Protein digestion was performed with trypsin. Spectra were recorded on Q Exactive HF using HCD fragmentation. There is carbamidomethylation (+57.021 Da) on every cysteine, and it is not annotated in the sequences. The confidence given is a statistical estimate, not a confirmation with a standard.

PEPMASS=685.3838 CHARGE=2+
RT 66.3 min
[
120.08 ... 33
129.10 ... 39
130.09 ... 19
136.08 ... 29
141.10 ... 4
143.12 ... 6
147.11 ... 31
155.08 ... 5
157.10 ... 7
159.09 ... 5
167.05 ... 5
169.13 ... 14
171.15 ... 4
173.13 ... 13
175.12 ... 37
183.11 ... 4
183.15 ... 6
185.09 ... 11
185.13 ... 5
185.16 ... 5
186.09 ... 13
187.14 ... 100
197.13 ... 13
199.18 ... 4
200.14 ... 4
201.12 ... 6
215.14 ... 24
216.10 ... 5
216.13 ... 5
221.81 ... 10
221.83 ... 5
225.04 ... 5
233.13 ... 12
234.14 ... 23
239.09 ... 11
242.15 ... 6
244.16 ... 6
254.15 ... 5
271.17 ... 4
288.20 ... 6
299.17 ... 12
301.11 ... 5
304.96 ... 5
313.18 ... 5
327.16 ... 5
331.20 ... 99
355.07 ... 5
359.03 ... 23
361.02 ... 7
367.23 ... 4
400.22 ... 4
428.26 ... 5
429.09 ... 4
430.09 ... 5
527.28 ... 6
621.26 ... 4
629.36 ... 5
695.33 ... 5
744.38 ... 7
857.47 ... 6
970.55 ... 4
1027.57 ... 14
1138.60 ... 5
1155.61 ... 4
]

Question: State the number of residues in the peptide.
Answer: Residues: 13.

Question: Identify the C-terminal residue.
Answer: K, lysine.

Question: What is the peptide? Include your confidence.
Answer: TLQGLLDQGIPSK
Confidence: very high, 99%

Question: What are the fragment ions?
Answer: 147.11 is y1+ +K, 234.14 is y2+ +S, 331.20 is y3+ +P, 629.36 is y6+ +QGI, 744.38 is y7+ +D, 857.47 is y8+ +L, 970.55 is y9+ +L, 1027.57 is y10+ +G, 1155.61 is y11+ +Q, 215.14 is b2+ +TL, 400.22 is b4+ +QG, 129.10 is y1-H2O+, 130.09 is y1-NH3+, 216.13 is y2-H2O+, 313.18 is y3-H2O+, 1138.60 is y11-NH3+, 197.13 is b2-H2O+, 187.14 is a2+, 157.10 is int PS-CO, 185.09 is int PS, 186.09 is int QG, 242.15 is int LQ, 299.17 is int LQG, 301.11 is int DQG